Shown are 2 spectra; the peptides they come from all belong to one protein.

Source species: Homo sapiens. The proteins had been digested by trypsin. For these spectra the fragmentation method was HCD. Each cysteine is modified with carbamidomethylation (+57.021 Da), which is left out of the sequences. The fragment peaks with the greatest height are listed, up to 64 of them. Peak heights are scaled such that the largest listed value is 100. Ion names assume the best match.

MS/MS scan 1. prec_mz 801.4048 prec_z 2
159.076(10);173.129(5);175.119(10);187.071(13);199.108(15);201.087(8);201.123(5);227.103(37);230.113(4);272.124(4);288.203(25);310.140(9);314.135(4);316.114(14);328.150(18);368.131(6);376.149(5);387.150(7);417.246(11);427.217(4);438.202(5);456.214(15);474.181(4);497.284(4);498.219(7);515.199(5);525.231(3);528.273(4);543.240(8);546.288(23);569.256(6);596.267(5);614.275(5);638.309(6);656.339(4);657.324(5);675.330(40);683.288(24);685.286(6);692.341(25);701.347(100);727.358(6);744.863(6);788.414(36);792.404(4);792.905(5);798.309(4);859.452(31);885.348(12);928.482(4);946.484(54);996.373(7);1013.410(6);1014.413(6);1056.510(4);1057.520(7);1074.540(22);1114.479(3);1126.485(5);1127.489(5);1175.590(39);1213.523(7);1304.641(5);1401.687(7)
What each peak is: 175.12: y1 +R; 288.20: y2 +I; 417.25: y3 +E; 546.29: y4 +Q[+0.9840]; 675.33: y5 +E; 788.41: y6 +I; 859.45: y7 +A; 946.48: y8 +S; 1074.54: y9 +Q; 1175.59: y10 +T; 1304.64: y11 +E; 1401.69: y12 +P; 701.35: y12++; 744.86: y13++ +S; 201.12: b2 +LS; 427.22: b4 +PE; 657.32: y5-H2O; 928.48: y8-H2O; 1057.52: y9-NH3; 692.34: y12-H2O++; 638.31: b6-H2O; 173.13: a2; 792.40: p-H2O++; 159.08: int. SA; 199.11: int. PE-CO; 227.10: int. PE; 230.11: int. TQ; 310.14: int. PET-H2O; 314.14: int. SPE; 328.15: int. PET; 543.24: int. PETQS; 614.28: int. PETQSA; 792.91: p-H2O++ isotope
Candidate: LSPETQSAIEQ[+0.9840]EIR (prob. 99%)

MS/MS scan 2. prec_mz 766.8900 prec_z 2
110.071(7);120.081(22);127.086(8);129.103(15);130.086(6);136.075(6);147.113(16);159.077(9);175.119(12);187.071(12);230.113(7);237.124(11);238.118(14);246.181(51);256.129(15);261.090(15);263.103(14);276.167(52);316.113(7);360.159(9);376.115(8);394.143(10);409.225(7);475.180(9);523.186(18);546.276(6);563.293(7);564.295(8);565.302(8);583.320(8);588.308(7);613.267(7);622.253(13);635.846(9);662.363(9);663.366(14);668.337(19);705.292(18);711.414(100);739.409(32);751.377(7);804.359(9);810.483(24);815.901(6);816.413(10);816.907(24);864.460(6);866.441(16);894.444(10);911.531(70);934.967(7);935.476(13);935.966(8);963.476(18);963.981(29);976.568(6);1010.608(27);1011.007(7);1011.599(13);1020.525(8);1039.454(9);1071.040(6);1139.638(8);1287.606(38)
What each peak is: 147.11: y1 +K; 246.18: y2 +V; 711.41: y6; 810.48: y7 +V; 911.53: y8 +T; 1010.61: y9 +V; 1139.64: y10 +Q[+0.9840]; 635.85: y11++ +M; 263.10: b2 +FD; 394.14: b3 +M; 523.19: b4 +Q[+0.9840]; 622.25: b5 +V; 1287.61: b11; 129.10: y1-H2O; 130.09: y1-NH3; 705.29: b6-H2O; 804.36: b7-H2O; 261.09: int. MQ[+0.9840]; 360.16: int. MQ[+0.9840]V; 376.12: int. DMQ[+0.9840]; 120.08: imm. F
Candidate: FDMQ[+0.9840]VTVPRPDVK (prob. 99%)

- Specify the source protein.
  ATP-dependent zinc metalloprotease YME1L1 (YME1L1, Q96TA2).

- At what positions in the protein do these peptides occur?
  FDMQVTVPRPDVK (498-510), LSPETQSAIEQEIR (709-722).

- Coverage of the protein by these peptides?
  27 of 773 residues; coverage 3%.